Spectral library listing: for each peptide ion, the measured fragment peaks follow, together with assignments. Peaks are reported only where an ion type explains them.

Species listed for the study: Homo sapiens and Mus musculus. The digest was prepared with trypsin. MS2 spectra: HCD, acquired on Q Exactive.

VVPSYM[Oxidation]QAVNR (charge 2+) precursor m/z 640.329
mz 101.07 RelativeIntensity 168 id imm(Q)
mz 136.08 RelativeIntensity 319 id imm(Y)
mz 171.15 RelativeIntensity 437 id a(2)
mz 175.12 RelativeIntensity 253 id y(1)
mz 199.14 RelativeIntensity 173 id b(2)
mz 459.27 RelativeIntensity 74 id y(4)
mz 509.26 RelativeIntensity 245 id y(9)-CH4SO^2+
mz 541.26 RelativeIntensity 999 id y(9)^2+
mz 587.32 RelativeIntensity 79 id y(5)
mz 897.43 RelativeIntensity 95 id y(7)
mz 920.46 RelativeIntensity 66 id y(8)-CH4SO
mz 984.46 RelativeIntensity 178 id y(8)
mz 1017.52 RelativeIntensity 173 id y(9)-CH4SO
mz 1081.51 RelativeIntensity 157 id y(9)
mz 1082.51 RelativeIntensity 178 id y(9) M+1
Confidence in the match: 99%